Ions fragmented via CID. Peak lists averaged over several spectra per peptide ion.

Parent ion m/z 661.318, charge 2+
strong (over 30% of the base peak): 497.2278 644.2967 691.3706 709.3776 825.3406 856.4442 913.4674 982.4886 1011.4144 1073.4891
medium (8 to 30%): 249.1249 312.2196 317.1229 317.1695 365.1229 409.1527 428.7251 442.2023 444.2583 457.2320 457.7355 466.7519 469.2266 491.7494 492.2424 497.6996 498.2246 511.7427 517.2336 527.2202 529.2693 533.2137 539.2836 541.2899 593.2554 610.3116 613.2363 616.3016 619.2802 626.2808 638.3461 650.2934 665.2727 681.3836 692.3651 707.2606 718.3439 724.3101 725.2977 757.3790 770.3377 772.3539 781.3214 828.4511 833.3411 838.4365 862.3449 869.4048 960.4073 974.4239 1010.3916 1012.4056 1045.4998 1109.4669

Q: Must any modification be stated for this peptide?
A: Affirmative: deamidation on N5 and carbamidomethylation on C11.

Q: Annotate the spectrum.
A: y2 +VM 249.1249, y3 +C[Carbamidomethyl] 409.1527, y5 +FG 613.2363, y7 +PA 781.3214, y10 +GN[Deamidated]G 1010.3916, y11 +V 1109.4669, b3 +VIV 312.2196, b6 +GN[Deamidated]G 541.2899, b7 +P 638.3461, b8 +A 709.3776, b9 +F 856.4442, b10 +G 913.4674, b11 +C[Carbamidomethyl] 1073.4891, b8-H2O 691.3706, b8-NH3 692.3651, b9-H2O 838.4365, a8 681.3836, a9 828.4511, a11 1045.4998, internal GC[Carbamidomethyl]V 317.1229, internal FGC[Carbamidomethyl] 365.1229, internal PAFGC[Carbamidomethyl] 533.2137

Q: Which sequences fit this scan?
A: VIVGN[Deamidated]GPAFGC[Carbamidomethyl]VM [0.99]

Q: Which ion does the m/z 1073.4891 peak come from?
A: The signal at m/z 1073.4891 is annotated b11: the first 11 residues (VIVGNGPAFGC), charge 1+.